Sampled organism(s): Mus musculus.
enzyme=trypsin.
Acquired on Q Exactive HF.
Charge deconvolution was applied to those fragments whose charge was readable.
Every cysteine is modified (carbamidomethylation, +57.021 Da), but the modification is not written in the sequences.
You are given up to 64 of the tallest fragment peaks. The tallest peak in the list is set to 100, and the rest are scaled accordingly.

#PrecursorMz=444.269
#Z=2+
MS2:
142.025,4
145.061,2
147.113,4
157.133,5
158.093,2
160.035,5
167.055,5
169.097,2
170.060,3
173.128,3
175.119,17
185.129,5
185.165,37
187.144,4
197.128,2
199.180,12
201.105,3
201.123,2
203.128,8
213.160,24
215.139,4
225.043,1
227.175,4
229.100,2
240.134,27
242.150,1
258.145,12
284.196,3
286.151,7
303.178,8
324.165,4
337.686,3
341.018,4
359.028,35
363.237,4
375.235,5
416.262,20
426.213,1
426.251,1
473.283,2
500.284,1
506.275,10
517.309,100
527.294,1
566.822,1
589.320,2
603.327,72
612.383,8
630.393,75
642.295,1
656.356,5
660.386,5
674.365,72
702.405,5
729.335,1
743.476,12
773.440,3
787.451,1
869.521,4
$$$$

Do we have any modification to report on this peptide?
Modifications to report: none.

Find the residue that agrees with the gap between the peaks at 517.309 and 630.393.
The gap equals 113.084 and corresponds to leucine or isoleucine (L/I), which has a residue mass of 113.084.

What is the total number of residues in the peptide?
8 amino acid residues.

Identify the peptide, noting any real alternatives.
GSLLTLQR [99%]

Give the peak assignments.
175.119: y(1); 303.178: y(2); 416.262: y(3); 517.309: y(4); 630.393: y(5); 743.476: y(6); 145.061: b(2); 258.145: b(3); 158.093: y(1)-NH3; 286.151: y(2)-NH3; 500.284: y(4)-NH3; 612.383: y(5)-H2O; 363.237: y(6)-H2O++; 240.134: b(3)-H2O; 173.128: int. SL-CO; 187.144: int. LT-CO; 197.128: int. LT-H2O; 199.180: int. LL-CO; 201.123: int. SL; 215.139: int. LT; 227.175: int. LL; 242.150: int. LQ

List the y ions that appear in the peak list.
y1, y2, y3, y4, y5 and y6.

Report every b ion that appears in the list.
b2 and b3.

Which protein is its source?
Aspartyl/asparaginyl beta-hydroxylase (Asph, Q8BSY0), residues 421 to 428.

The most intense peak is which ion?
m/z 517.309 is labelled y(4), which refers to the last 4 residues (TLQR), charge 1+.